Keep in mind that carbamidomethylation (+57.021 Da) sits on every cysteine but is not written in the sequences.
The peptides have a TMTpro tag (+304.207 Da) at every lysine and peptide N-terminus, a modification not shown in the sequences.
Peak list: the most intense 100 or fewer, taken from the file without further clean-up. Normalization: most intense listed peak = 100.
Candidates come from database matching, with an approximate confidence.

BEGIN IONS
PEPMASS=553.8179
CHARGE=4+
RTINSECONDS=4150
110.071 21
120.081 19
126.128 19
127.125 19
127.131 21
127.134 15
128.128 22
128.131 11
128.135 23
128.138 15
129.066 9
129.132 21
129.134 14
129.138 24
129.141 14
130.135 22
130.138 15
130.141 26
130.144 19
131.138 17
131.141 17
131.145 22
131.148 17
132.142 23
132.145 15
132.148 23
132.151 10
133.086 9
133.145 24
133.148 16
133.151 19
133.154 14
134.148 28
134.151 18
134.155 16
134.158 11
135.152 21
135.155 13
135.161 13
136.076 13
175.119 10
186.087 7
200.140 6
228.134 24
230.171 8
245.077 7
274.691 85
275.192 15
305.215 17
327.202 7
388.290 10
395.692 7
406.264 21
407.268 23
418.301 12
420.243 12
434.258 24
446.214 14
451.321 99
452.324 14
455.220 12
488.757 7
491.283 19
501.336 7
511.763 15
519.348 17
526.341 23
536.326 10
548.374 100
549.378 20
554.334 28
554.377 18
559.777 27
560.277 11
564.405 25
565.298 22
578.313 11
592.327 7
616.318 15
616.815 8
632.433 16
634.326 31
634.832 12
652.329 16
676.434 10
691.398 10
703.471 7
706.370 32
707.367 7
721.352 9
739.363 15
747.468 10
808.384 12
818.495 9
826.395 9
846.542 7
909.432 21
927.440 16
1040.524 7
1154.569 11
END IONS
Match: EMSSSTLNLVVAGAPK
Estimated confidence: almost certain
Lower-ranked matches: none
PTMs: only the fixed ones
Chemical formula: C84[13C]14H168N20[15N]4O30S
Precursor mass error: -0.2 ppm
Protein match: Polyribonucleotide nucleotidyltransferase 1, mitochondrial (PNPT1, Q8TCS8)
Protein positions: 208-223
Observed mass: 2211.242 Da
Peak annotations:
| m/z | ion |
|---|---|
| 126.128 | reporter |
| 127.125 | reporter |
| 127.131 | reporter |
| 127.134 | reporter |
| 128.128 | reporter |
| 128.131 | reporter |
| 128.135 | reporter |
| 128.138 | reporter |
| 129.066 | internal AG |
| 129.132 | reporter |
| 129.134 | reporter |
| 129.138 | reporter |
| 129.141 | reporter |
| 130.135 | reporter |
| 130.138 | reporter |
| 130.141 | reporter |
| 130.144 | reporter |
| 131.138 | reporter |
| 131.141 | reporter |
| 131.145 | reporter |
| 131.148 | reporter |
| 132.142 | reporter |
| 132.145 | reporter |
| 132.148 | reporter |
| 132.151 | reporter |
| 133.145 | reporter |
| 133.148 | reporter |
| 133.151 | reporter |
| 133.154 | reporter |
| 134.148 | reporter |
| 134.151 | reporter |
| 134.155 | reporter |
| 134.158 | reporter |
| 135.152 | reporter |
| 135.155 | reporter |
| 135.161 | reporter |
| 200.140 | internal LN-CO |
| 228.134 | internal LN |
| 274.691 | y2++ |
| 275.192 | y2++ isotope |
| 305.215 | intact tag |
| 327.202 | internal NLV |
| 406.264 | a1 |
| 434.258 | b1 |
| 451.321 | y1 |
| 452.324 | y1 isotope |
| 548.374 | y2 |
| 549.378 | y2 isotope |
| 565.298 | b2 |
| 634.326 | b3-H2O |
| 652.329 | b3 |
| 676.434 | y4 |
| 721.352 | b4-H2O |
| 739.363 | b4 |
| 747.468 | y5 |
| 808.384 | b5-H2O |
| 826.395 | b5 |
| 846.542 | y6 |
| 909.432 | b6-H2O |
| 927.440 | b6 |
| 1040.524 | b7 |
| 1154.569 | b8 |

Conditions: The specimen is from Homo sapiens. Sample details: material: cells. The proteins underwent trypsin digestion. The method of fragmentation was HCD.